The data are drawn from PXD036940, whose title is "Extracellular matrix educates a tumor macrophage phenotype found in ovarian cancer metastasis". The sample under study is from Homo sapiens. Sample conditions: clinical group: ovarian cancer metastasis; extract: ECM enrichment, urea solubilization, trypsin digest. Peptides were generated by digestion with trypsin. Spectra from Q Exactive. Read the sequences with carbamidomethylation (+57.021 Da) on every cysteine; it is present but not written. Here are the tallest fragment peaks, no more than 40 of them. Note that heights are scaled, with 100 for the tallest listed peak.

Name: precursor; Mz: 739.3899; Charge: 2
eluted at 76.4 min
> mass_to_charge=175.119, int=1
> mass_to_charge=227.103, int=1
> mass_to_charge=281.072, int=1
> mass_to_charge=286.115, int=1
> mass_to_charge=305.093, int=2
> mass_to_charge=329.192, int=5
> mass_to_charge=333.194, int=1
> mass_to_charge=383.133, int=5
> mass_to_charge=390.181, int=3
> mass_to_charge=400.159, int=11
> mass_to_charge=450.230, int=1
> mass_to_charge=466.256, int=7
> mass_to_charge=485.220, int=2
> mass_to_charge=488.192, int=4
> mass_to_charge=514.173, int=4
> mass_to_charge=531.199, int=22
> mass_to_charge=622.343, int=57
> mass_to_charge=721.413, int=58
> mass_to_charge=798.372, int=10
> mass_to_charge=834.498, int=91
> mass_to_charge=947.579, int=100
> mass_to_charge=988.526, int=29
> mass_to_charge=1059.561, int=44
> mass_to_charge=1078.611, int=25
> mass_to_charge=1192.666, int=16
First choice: [Carbamyl]-AGNNMLLVGVHGPR (0.40)
Neutral mass: 1476.765 Da
Identified fragments: 175.12 y1 +R | 329.19 y3 +GP | 466.26 y4 +H | 622.34 y6 +GV | 721.41 y7 +V | 834.50 y8 +L | 947.58 y9 +L | 1078.61 y10 +M | 1192.67 y11 +N | 286.12 b3 +[Carbamyl]-AGN | 400.16 b4 +N | 531.20 b5 +M | 383.13 b4-NH3 | 514.17 b5-NH3